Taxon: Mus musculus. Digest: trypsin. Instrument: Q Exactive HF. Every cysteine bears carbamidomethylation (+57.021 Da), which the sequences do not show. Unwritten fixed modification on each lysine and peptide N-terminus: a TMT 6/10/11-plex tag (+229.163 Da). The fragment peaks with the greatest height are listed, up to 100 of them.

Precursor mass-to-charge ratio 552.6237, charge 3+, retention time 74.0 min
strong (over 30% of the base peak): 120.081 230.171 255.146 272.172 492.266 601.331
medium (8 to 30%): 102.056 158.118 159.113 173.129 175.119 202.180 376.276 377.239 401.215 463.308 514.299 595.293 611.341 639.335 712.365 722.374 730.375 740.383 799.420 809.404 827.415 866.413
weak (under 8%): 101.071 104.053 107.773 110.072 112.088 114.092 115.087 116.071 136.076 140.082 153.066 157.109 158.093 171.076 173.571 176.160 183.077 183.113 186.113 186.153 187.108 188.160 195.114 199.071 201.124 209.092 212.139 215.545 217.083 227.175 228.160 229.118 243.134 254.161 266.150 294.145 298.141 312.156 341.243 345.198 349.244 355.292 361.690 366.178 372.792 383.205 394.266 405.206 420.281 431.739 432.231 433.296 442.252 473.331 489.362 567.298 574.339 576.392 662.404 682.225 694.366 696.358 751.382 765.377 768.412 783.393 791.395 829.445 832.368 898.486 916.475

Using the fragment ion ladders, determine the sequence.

The uncharged mass of the precursor at m/z 552.6237 (3+) is 1654.849 Da.

y series (read from the C-terminus; start 19.018, water plus a proton):
y1 175.119: +156.101 = R
y2 272.172: +97.053 = P
y3 401.215: +129.043 = E
y4 514.299: +113.084 = L/I
y5 601.331: +87.032 = S
y6 730.375: +129.044 = E
y7 829.445: +99.070 = V
y8 916.475: +87.030 = S
Mass difference, last y ion to MH+: 739.38 = residues not identified by this step

b series, reading in from the N-terminus, initial value a proton (1.007):
b1 377.239: +376.232 = F with the terminal +229.16
b2 492.266: +115.027 = D
b3 639.335: +147.069 = F
b4 740.383: +101.048 = T
b5 827.415: +87.032 = S

matched_peptide = FDFTSVESIEPR; calculated_mass = 1654.841 Da. The ladders do not distinguish L from I.

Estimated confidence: 99%
Peak identities: 102.056 = immonium E | 112.088 = immonium R-NH3 | 120.081 = immonium F | 157.109 = y1-H2O | 158.093 = y1-NH3 | 159.113 = internal SV-CO | 173.129 = internal SI-CO | 175.119 = y1 | 183.113 = internal SI-H2O | 187.108 = internal SV | 199.071 = internal ES-H2O | 201.124 = internal SI | 217.083 = internal ES | 229.118 = internal VE | 230.171 = tag ion | 243.134 = internal IE | 254.161 = y2-H2O | 255.146 = y2-NH3 | 272.172 = y2 | 349.244 = a1 | 377.239 = b1 | 383.205 = y3-H2O | 401.215 = y3 | 492.266 = b2 | 514.299 = y4 | 601.331 = y5 | 611.341 = a3 | 639.335 = b3 | 712.365 = y6-H2O | 722.374 = b4-H2O | 730.375 = y6 | 740.383 = b4 | 799.420 = a5 | 809.404 = b5-H2O | 827.415 = b5 | 829.445 = y7 | 916.475 = y8